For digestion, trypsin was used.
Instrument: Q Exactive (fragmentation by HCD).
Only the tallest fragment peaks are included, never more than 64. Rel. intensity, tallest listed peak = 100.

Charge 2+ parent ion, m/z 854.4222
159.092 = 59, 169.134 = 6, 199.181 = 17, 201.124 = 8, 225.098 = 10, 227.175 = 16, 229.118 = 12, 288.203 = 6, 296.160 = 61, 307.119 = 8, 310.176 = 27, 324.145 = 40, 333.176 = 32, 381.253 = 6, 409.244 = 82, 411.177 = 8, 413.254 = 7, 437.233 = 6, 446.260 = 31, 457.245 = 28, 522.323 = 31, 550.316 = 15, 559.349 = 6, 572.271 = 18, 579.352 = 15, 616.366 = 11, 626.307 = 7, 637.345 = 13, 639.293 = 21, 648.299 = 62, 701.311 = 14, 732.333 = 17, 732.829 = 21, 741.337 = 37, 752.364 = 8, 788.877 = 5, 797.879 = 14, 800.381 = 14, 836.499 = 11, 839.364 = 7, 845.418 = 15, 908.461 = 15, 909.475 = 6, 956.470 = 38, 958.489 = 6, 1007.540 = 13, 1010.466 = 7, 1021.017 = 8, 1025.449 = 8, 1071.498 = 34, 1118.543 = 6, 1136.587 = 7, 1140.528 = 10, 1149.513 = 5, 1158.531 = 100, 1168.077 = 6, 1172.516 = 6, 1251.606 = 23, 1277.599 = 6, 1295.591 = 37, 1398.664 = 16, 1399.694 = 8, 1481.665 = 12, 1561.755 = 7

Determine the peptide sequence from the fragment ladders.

The precursor sits at m/z 854.4222 with charge 2+, so the neutral mass is 1706.830 Da.

y ions in order from the C-terminus, measured from water plus a proton (19.018):
y2 310.176: +291.158 = tentatively K + Y, order unknown
y3 457.245: +147.069 = F
y4 572.271: +115.026 = D
y5 701.311: +129.040 = E
y6 800.381: +99.070 = V
y(n) 956.470: +156.089 = tentatively R, or G + V, order unknown
y(n) 1071.498: +115.028 = a mass that would fit D
y(n) 1158.531: +87.033 = S
y(n) 1295.591: +137.060 = H
y(n) 1481.665: +186.074 = W
Mass difference, last y ion to MH+: 226.17 = a mass that would fit L/I + L/I

b ladder as read from the N-terminus, with a proton (1.007) as the base:
b2 227.175: +226.168 = a mass that would fit L/I + L/I
b3 413.254: +186.079 = W
b4 550.316: +137.062 = H
b5 637.345: +87.029 = S
b(n) 908.461: +271.116 = tentatively D + R, order unknown
b(n) 1251.606: +343.145 = a stretch of undetermined residues
b(n) 1398.664: +147.058 = F
Between the last b ion and the whole peptide (MH+ - H2O): 291.16 = tentatively K + Y, order unknown

These steps get as far as [226.168 Da]WHS[115.028 Da][156.089 Da]VEDF[291.158 Da], leaving the gaps open.

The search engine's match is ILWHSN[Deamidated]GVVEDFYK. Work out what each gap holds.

- IL: calculated 226.168, observed 226.168
- N[Deamidated]: calculated 115.027, observed 115.028
- GV: calculated 156.090, observed 156.089
- YK: calculated 291.158, observed 291.158
Total: 1706.830 Da calculated, 1706.830 Da from the precursor.

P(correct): 99%
Peak labels: 310.176 y2, 457.245 y3, 572.271 y4, 701.311 y5, 800.381 y6, 956.470 y8, 1071.498 y9, 1158.531 y10, 1295.591 y11, 648.299 y11++, 1481.665 y12, 741.337 y12++, 797.879 y13++, 227.175 b2, 413.254 b3, 550.316 b4, 637.345 b5, 908.461 b8, 1251.606 b11, 626.307 b11++, 1398.664 b12, 1140.528 y10-H2O, 639.293 y11-H2O++, 732.333 y12-H2O++, 732.829 y12-NH3++, 788.877 y13-H2O++, 199.181 a2, 845.418 parent-H2O++, 201.124 internal-VE-CO, 225.098 internal-HS, 229.118 internal-VE, 324.145 internal-WH, 411.177 internal-WHS, 159.092 immonium W